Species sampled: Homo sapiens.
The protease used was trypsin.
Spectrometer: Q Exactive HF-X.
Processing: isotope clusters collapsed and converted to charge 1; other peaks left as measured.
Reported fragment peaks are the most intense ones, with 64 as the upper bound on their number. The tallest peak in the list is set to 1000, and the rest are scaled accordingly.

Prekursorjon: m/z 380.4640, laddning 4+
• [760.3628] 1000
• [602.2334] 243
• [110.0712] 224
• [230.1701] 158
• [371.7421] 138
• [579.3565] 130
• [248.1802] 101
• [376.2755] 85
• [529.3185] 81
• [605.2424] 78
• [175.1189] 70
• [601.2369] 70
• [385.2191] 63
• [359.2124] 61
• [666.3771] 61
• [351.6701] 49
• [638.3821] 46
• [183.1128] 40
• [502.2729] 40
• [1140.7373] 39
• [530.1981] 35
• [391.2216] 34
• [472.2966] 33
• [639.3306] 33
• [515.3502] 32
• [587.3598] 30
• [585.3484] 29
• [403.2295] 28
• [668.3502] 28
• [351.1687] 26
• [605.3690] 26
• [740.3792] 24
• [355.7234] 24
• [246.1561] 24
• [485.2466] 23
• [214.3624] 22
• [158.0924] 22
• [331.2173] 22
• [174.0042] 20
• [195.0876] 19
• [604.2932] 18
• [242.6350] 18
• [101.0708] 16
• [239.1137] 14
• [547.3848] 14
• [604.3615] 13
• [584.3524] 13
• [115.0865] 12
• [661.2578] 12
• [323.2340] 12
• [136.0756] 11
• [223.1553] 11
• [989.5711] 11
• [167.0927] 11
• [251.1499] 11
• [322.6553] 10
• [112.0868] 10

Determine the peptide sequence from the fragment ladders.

From precursor m/z 380.4640 and charge 4+, the neutral mass comes to 1517.827 Da.

y series, read from the C-terminus, beginning at water plus a proton (19.018):
y1 175.1189: +156.1011 = R
y2 246.1561: +71.0372 = A
y4 502.2729: +256.1168 = a mass that would fit Q + Q
y5 639.3306: +137.0577 = H
y6 740.3792: +101.0486 = T
Spacing between the final y ion and MH+: 778.45 = a gap of unknown composition

b ions, from the N-terminus, starting at a proton (1.007):
b1 359.2124: +358.2051 = E with the terminal +229.16
b2 472.2966: +113.0842 = L/I
b3 529.3185: +57.0219 = G
b4 666.3771: +137.0586 = H

Across the two ladders, b 666.3771 to the complement of y 740.3792: 113.09 = L/I

Partial sequence: [+229.1629]-ELGHLTH[256.1168]AR. L stands for leucine or isoleucine, which have the same mass.

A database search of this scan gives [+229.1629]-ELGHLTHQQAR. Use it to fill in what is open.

256.1168 Da is QQ, whose residues add up to 256.117.
Total: 1517.827 Da calculated, 1517.827 Da from the precursor.

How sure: 99%
Ion assignments: 101.07 (imm(Q)) | 110.07 (imm(H)) | 112.09 (imm(R-NH3)) | 158.09 (y1-NH3) | 175.12 (y1) | 230.17 (tag ion) | 246.16 (y2) | 331.22 (a1) | 359.21 (b1) | 472.30 (b2) | 485.25 (y4-NH3) | 502.27 (y4) | 529.32 (b3) | 638.38 (a4) | 639.33 (y5) | 666.38 (b4) | 740.38 (y6)